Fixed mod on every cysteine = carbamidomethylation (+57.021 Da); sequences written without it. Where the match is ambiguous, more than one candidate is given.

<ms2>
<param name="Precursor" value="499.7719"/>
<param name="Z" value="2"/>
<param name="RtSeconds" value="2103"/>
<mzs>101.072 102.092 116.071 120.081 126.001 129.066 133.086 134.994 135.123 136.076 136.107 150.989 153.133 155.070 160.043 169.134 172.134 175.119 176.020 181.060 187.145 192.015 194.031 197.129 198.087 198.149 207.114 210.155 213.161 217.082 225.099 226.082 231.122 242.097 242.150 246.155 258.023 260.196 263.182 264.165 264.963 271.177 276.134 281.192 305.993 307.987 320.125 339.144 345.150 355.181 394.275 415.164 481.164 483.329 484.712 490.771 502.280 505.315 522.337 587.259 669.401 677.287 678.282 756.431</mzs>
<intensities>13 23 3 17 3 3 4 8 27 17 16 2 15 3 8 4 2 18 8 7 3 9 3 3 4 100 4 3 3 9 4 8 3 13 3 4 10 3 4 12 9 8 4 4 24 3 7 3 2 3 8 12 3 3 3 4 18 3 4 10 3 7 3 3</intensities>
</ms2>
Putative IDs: {"QNSFQLQK(+6.02)": "99%"}
Monoisotopic mass: 997.5288 Da
Precursor mass error: +0.4 ppm
Explained intensity: 27%
Cleavages seen: 6 of 7
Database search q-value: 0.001
Protein match: Probable helicase senataxin (Setx, A2AKX3)
Position in protein: 971-978
Residues the ladder does not order: Q1-N2
Peak annotations: 153.133 = y1 +K(+6.02); 281.192 = y2 +Q; 394.275 = y3 +L; 522.337 = y4 +Q; 669.401 = y5 +F; 756.431 = y6 +S; 135.123 = y1-H2O; 136.107 = y1-NH3; 263.182 = y2-H2O; 264.165 = y2-NH3; 225.099 = b2-H2O; 226.082 = b2-NH3; 587.259 = b5-H2O; 101.072 = a1; 490.771 = precursor-H2O^2; 120.081 = Imm-F

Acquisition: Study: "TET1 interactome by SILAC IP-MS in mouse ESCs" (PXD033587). Sampled organism(s): Mus musculus. Conditions of this sample: material: embryonic stem cells; silac mix: Tet1 FLAG IP (light) vs empty vector IP (heavy). The digest was prepared with trypsin. Peptides were fragmented with HCD and the spectra were recorded on LTQ Orbitrap Velos.